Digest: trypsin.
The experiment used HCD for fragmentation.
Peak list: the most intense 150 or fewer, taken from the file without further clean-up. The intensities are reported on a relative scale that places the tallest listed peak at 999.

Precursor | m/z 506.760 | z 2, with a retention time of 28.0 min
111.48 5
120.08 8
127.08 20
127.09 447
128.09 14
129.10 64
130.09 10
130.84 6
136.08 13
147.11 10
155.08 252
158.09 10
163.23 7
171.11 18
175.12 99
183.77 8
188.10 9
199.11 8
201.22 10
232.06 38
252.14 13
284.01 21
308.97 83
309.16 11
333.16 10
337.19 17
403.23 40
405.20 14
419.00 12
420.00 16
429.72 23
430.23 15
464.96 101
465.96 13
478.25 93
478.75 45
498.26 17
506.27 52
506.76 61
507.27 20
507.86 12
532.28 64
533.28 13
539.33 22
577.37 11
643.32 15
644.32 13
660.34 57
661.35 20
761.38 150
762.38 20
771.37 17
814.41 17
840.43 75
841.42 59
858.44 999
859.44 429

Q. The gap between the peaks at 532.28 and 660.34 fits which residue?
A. The difference is 128.06, which corresponds to glutamine (Q), residue mass 128.06.

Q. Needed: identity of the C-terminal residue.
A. Arginine, i.e. R.

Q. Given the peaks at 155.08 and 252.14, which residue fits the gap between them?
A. Between the peaks lies a gap of 97.06, matching proline (P), for which the residue mass is 97.05.

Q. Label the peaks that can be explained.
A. 175.12 y1 +R, 403.23 y3 +LD, 532.28 y4 +E, 660.34 y5 +Q, 761.38 y6 +T, 858.44 y7 +P, 429.72 y7^2, 478.25 y8^2 +P, 155.08 b2 +GP, 252.14 b3 +P, 158.09 y1-NH3, 840.43 y7-H2O, 127.09 a2, 171.11 int. PT-CO, 199.11 int. PT, 128.09 a2 iso1, 430.23 y7^2 iso1, 478.75 y8^2 iso1, 533.28 y4 iso1, 661.35 y5 iso1, 762.38 y6 iso1, 859.44 y7 iso1

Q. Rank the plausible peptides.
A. {"GPPTQELDR": 0.99}

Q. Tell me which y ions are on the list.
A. y1, y3, y4, y5, y6, y7 and y8.

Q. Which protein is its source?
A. Genetic suppressor element 1 (GSE1, Q14687), residues 1091 to 1099.

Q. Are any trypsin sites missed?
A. Count: 0.

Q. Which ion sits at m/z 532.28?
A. The ion at m/z 532.28 is y4, corresponding to the last 4 residues (ELDR), charge 1+.